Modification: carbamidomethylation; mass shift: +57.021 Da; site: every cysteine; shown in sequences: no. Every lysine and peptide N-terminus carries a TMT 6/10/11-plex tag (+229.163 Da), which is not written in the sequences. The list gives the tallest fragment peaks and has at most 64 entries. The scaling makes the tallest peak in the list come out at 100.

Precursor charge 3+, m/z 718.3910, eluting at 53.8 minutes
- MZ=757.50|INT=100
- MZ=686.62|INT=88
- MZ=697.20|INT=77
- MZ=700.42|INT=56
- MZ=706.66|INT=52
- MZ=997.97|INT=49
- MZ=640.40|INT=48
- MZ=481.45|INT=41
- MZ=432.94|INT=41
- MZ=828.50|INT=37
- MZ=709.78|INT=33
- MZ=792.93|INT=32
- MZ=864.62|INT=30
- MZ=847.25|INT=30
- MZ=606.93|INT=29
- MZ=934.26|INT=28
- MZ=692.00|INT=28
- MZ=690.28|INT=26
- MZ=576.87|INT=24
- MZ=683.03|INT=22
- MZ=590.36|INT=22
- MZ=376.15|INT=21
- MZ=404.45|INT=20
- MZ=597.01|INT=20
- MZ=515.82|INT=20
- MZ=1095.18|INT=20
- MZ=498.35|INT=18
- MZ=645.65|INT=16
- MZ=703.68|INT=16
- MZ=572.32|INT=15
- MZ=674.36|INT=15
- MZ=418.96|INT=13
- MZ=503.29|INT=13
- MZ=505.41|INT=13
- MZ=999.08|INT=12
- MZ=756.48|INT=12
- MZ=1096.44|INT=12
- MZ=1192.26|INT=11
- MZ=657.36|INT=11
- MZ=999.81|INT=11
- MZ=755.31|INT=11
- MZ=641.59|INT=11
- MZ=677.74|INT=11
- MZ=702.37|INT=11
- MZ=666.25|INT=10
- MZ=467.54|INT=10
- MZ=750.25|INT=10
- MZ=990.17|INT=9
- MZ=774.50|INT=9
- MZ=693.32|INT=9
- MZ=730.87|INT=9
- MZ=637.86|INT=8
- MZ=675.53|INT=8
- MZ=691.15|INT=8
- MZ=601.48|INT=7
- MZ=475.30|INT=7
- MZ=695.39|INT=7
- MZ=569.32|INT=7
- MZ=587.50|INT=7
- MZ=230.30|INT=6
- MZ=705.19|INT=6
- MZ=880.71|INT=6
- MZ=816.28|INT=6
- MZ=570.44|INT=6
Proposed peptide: KYGGPPPGWDAAPPER
ID confidence: 99%
Not ruled out: none close
Modifications: only the fixed ones
Precursor error: +1.9 ppm
Bond coverage: 11 of 15
Source protein: APOBEC1 complementation factor (A1CF, Q9NQ94)
Species: Homo sapiens
Marked peaks: 404.45 = b3 2+, 432.94 = b4 2+, 481.45 = b5 2+, 498.35 = y4, 569.32 = y5, 587.50 = b1, 597.01 = y11 2+, 606.93 = b8 2+, 640.40 = y6, 641.59 = y6 M+1, 645.65 = y12 2+, 702.37 = y14 2+, 755.31 = y7, 757.50 = b10 2+, 792.93 = b11 2+, 828.50 = b12 2+, 864.62 = b4, 990.17 = b15 2+

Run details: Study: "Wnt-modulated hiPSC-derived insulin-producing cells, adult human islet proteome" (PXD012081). The sample was obtained from Homo sapiens. Sample details: run type: fraction series; material: hiPSC-derived pancreatic endocrine cells and adult pancreatic islets (mixed in TMT pool); extract: basic pH reversed-phase peptide fraction. Digestion: trypsin. Recorded with CID fragmentation (instrument: Orbitrap Fusion). Expect fragment mass errors of up to 0.5 m/z.